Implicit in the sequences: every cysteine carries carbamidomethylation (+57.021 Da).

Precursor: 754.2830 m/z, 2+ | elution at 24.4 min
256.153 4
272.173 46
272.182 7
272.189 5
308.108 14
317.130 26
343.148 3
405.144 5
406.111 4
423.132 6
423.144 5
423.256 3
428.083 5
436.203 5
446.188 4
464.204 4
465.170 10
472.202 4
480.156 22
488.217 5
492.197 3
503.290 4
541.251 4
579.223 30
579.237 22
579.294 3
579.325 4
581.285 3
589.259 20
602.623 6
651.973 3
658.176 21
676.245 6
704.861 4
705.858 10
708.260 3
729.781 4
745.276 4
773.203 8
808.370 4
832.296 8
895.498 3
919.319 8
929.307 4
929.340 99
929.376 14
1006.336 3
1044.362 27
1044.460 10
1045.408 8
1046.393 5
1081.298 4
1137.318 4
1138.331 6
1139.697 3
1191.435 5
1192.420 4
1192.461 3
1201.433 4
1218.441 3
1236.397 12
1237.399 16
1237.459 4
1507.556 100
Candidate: VGCFDPY(ph)SDDPR
Match probability: 0.99
Other candidates: none found
Mods: phosphorylation on Y7; Monoisotopic mass: 1506.5487 Da; Error: +1.8 ppm; Explained intensity: 70%; Backbone bonds with an ion: 8 of 11; Stretches of unproven order: V1-G2, P11-R12
Ions assigned: y2 272.173, int. CF 308.108, b3 317.130, int. CFD 423.132, a4 436.203, b4-H2O 446.188, b4 464.204, y7++ 465.170, int. GCFD 480.156, b5 579.223, y5 589.259, int. PY(ph)SDD 658.176, y10++ 676.245, parent-H2O++ 745.276, y6 832.296, b7 919.319, y7 929.340, b8 1006.336, y8 1044.362, y9 1191.435, b10 1236.397, b10 isotope 1237.399, parent 1507.556

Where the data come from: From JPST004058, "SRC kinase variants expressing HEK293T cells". Origin (species): Homo sapiens. The sample: strain: HEK293T; material: cell lysate; extract: TiO2 phosphopeptide enrichment. Protein digestion was performed with trypsin.